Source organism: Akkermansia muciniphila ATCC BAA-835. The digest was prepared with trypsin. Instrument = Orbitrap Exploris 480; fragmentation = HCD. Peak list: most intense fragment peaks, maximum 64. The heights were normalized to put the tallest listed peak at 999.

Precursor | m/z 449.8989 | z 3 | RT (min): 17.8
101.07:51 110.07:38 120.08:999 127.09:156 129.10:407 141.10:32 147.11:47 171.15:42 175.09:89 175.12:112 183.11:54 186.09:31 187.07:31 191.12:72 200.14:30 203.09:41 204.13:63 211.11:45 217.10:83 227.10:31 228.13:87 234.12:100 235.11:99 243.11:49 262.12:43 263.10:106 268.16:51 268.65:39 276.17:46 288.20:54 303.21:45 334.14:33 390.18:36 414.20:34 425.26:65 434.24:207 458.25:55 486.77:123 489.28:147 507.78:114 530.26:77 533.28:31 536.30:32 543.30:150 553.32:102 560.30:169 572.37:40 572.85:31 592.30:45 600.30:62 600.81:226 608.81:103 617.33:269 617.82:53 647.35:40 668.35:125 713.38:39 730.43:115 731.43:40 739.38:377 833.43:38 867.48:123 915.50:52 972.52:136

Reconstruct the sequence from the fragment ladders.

Given a precursor m/z of 449.8989 and a charge of 3+, the neutral mass equals 1346.675 Da.

Take water plus a proton (19.018) as the start and read the y series from the C-terminus:
y1 175.12: +156.10 = R
y2 288.20: +113.08 = L/I
y3 425.26: +137.06 = H
y4 553.32: +128.06 = Q
y5 668.35: +115.03 = D
y6 739.38: +71.03 = A
y7 867.48: +128.10 = K
Subtract the last y ion from the whole peptide (MH+): 480.20 = a gap that this step does not resolve

Reading from the N-terminal end, the b series starts at a proton (1.007):
b2 263.10: +262.09 = possibly D + F, or M + M (order not shown)
b3 334.14: +71.04 = A

Given the precursor mass, the b ion at 334.14 and the y ion at 867.48 break bonds that are 147.07 apart: F

The steps fix [262.09]AFKADQHLR, where a mass stands for residues that they leave open. Read L as L or I.

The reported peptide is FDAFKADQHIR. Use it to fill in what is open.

262.09 = FD (calculated 262.095)
The peptide's calculated mass is 1346.673 Da.

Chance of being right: 99%
Interpreted peaks: 175.12 y1+, 288.20 y2+, 425.26 y3+, 553.32 y4+, 668.35 y5+, 739.38 y6+, 867.48 y7+, 434.24 y7++, 507.78 y8++, 543.30 y9++, 600.81 y10++, 263.10 b2+, 334.14 b3+, 536.30 y4-NH3+, 268.65 y4-NH3++, 592.30 y10-NH3++, 235.11 a2+, 187.07 internal DA, 200.14 internal KA, 276.17 internal FK, 101.07 immonium Q, 110.07 immonium H, 120.08 immonium F
Likely interfering peptide: INFGGQIQGERK/3 at m/z 449.58, with 147.11 y1+, 228.13 b2+, 303.21 y2+, 489.28 y4+, 617.33 y5+, 915.50 y8+, 972.52 y9+